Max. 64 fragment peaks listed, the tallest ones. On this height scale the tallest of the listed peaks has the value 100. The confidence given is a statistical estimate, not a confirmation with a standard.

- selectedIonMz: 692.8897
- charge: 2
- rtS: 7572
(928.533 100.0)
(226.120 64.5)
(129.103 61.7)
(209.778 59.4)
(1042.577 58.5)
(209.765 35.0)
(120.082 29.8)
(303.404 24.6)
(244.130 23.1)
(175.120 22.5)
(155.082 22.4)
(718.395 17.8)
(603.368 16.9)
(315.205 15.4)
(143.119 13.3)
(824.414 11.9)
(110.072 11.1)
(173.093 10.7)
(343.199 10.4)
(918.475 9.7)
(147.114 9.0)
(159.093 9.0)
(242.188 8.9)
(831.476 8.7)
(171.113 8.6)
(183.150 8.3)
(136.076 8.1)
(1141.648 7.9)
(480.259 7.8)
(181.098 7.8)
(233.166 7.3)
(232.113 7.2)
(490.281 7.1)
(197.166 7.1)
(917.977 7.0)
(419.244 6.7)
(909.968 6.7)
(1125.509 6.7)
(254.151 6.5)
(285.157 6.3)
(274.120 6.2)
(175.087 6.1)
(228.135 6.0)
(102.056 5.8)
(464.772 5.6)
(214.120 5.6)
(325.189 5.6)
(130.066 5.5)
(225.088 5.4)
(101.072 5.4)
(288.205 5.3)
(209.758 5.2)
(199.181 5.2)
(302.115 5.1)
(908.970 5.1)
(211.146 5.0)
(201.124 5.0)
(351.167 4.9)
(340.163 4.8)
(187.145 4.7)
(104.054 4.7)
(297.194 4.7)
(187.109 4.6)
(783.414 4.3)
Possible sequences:
- ATAVNPIDLAMLR	firm, 99%
Calculated monoisotopic mass: 1383.7544 Da; Matched intensity: 51%; Bond coverage: 11 of 12; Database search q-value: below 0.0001; From protein: NAD(P)H oxidoreductase RTN4IP1, mitochondrial (Rtn4ip1, Q8IPZ3); Protein positions: 89-101; Protein's organism: Drosophila melanogaster
Ion assignments:
| m/z | ion |
|---|---|
| 928.533 | y8 |
| 226.120 | b3-18 |
| 1042.577 | y9 |
| 244.130 | b3 |
| 175.120 | y1 |
| 155.082 | b2-18 |
| 718.395 | y6 |
| 603.368 | y5 |
| 315.205 | a4 |
| 143.119 | internal-AV-28 |
| 173.093 | b2 |
| 343.199 | b4 |
| 831.476 | y7 |
| 171.113 | internal-AV |
| 183.150 | internal-PI-28 |
| 1141.648 | y10 |
| 490.281 | y4 |
| 419.244 | y3 |
| 285.157 | internal-AVN |
| 464.772 | y8^2 |
| 214.120 | internal-VN |
| 325.189 | b4-18 |
| 288.205 | y2 |
| 211.146 | internal-PI |
| 104.054 | M immonium |

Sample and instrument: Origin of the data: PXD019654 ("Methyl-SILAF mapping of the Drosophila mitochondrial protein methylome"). The origin of the sample is Drosophila melanogaster. The protease here was trypsin. Which fragmentation method? HCD.